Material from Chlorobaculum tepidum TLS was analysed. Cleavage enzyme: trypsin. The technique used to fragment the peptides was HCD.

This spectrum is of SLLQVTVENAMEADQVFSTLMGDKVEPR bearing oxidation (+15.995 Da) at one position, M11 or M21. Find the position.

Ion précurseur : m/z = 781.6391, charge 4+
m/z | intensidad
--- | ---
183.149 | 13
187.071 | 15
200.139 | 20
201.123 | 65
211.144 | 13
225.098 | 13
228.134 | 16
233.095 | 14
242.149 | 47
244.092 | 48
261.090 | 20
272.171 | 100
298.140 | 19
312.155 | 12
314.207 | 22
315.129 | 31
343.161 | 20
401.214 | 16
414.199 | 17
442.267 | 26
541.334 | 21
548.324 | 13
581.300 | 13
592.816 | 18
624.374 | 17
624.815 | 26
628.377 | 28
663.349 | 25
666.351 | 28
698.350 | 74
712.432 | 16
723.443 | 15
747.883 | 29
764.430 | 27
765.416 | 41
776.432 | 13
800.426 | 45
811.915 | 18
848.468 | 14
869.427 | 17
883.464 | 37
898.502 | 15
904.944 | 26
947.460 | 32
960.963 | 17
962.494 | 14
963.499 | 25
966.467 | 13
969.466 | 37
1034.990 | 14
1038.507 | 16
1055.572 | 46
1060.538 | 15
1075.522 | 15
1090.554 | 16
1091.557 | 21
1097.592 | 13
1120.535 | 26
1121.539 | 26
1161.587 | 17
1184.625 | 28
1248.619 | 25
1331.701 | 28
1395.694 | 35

The modification resides on M21; written in full, SLLQVTVENAMEADQVFSTLM[Oxidation]GDKVEPR. The signal assigned to y12 2+ at 698.350, y17 2+ at 969.466 and y12 at 1395.694 is compatible with M21 and not with M11.

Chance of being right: 0.99
Peak annotations:
187.071: AD internal
200.139: QV-CO internal
201.123: b2
228.134: QV internal
233.095: ME-CO internal
242.149: LQ internal
244.092: EN internal
261.090: ME internal
272.171: y2
314.207: b3
315.129: ENA internal
343.161: VEN internal
401.214: y3
414.199: VENA internal
442.267: b4
541.334: b5
581.300: y10 2+
592.816: y11-CH4SO 2+
624.374: b6-H2O
624.815: y11 2+
628.377: y5
666.351: y12-CH4SO 2+
698.350: y12 2+
723.443: b7-H2O
747.883: y13 2+
800.426: y7
811.915: y14 2+
869.427: y15 2+
883.464: y8-CH4SO
904.944: y16 2+
947.460: y8
969.466: y17 2+
1034.990: y18 2+
1055.572: b10
1060.538: y9
1097.592: y10-CH4SO
1161.587: y10
1184.625: y11-CH4SO
1248.619: y11
1331.701: y12-CH4SO
1395.694: y12